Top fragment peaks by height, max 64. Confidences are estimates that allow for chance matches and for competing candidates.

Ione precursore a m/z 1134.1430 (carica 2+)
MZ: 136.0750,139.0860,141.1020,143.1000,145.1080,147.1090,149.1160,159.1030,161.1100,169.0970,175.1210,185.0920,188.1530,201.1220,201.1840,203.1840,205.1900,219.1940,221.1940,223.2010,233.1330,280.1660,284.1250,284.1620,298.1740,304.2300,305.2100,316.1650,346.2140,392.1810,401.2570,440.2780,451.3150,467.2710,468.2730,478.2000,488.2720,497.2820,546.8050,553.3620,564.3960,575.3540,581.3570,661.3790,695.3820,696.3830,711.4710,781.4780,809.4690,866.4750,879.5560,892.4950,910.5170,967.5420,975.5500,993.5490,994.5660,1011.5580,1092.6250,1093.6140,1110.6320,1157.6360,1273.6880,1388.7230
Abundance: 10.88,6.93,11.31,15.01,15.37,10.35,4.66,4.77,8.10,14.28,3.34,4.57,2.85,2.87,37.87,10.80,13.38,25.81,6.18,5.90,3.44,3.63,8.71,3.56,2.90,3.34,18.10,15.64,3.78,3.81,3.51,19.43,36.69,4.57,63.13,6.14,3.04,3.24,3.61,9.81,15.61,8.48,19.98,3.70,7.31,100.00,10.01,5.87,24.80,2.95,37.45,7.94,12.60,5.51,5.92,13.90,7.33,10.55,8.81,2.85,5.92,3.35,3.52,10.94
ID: [iTRAQ8plex]-YLDITTVYDPAFLK[iTRAQ8plex] (0.99)
Mods: an iTRAQ 8-plex tag on the N-terminus and an iTRAQ 8-plex tag on K14
Theoretical neutral mass: 2266.2710 Da
Share of listed intensity explained: 65%
Bond coverage: 12 of 13
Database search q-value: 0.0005
Taxon: Phaeodactylum tricornutum
Fragment annotation:
| m/z | ion |
|---|---|
| 451.3150 | y1 |
| 564.3960 | y2 |
| 711.4710 | y3 |
| 879.5560 | y5 |
| 994.5660 | y6 |
| 1157.6360 | y7 |
| 468.2730 | b1 |
| 581.3570 | b2 |
| 696.3830 | b3 |
| 809.4690 | b4 |
| 910.5170 | b5 |
| 1011.5580 | b6 |
| 1110.6320 | b7 |
| 1273.6880 | b8 |
| 1388.7230 | b9 |
| 892.4950 | b5-H2O |
| 993.5490 | b6-H2O |
| 1092.6250 | b7-H2O |
| 440.2780 | a1 |
| 553.3620 | a2 |
| 141.1020 | PA-CO internal |
| 169.0970 | PA internal |
| 201.1220 | TV internal |
| 284.1250 | DPA internal |
| 316.1650 | PAF internal |
| 136.0750 | Imm-Y |
| 305.2100 | cleaved tag |

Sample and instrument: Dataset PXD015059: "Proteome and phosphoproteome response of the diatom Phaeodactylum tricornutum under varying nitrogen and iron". The origin of the sample is Phaeodactylum tricornutum. Recorded for this sample: material: cells. enzyme=trypsin. Mass spectrometer used: LTQ Orbitrap Velos.